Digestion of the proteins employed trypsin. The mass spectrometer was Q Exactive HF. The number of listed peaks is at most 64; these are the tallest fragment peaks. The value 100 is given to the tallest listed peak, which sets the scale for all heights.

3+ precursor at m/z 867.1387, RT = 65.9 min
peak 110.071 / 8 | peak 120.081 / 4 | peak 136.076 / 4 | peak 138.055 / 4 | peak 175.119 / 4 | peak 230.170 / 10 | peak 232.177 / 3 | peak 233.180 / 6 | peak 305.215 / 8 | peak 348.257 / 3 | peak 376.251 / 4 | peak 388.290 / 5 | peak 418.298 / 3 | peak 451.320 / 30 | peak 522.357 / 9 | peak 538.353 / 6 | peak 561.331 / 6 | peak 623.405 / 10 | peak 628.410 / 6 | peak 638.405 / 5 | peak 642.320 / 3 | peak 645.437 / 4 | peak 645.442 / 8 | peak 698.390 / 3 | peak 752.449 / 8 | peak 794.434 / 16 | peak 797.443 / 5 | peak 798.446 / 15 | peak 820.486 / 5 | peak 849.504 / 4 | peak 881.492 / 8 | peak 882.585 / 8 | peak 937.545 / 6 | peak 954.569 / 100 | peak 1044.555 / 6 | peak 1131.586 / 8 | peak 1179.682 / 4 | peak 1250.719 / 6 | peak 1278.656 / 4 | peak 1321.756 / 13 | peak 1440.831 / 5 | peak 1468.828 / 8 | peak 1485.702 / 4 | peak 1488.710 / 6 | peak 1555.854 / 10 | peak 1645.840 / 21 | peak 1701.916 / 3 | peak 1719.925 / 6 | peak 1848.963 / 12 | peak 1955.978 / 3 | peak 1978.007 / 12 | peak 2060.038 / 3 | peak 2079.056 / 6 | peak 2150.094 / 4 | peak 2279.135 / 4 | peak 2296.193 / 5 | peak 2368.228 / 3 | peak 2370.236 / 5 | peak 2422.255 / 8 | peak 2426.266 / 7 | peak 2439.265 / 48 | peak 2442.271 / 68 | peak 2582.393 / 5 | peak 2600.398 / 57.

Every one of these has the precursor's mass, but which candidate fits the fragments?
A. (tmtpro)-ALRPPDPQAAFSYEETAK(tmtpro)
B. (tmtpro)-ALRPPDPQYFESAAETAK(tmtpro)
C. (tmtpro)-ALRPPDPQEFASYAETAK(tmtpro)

Choice A, (tmtpro)-ALRPPDPQAAFSYEETAK(tmtpro).

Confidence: 99%
Fragment ions: 451.320 [y(1) +K(tmtpro)], 522.357 [y(2) +A], 623.405 [y(3) +T], 752.449 [y(4) +E], 881.492 [y(5) +E], 1044.555 [y(6) +Y], 1131.586 [y(7) +S], 1278.656 [y(8) +F], 1645.840 [y(12)], 376.251 [b(1) +(tmtpro)-A], 645.437 [b(3) +LR], 954.569 [b(6) +PPD], 1179.682 [b(8) +PQ], 1250.719 [b(9) +A], 1321.756 [b(10) +A], 1468.828 [b(11) +F], 1555.854 [b(12) +S], 628.410 [b(3)-NH3], 937.545 [b(6)-NH3], 2060.038 [b(16)-H2O], 348.257 [a(1)], 1440.831 [a(11)], 120.081 [immonium F], 136.076 [immonium Y], 305.215 [intact tag]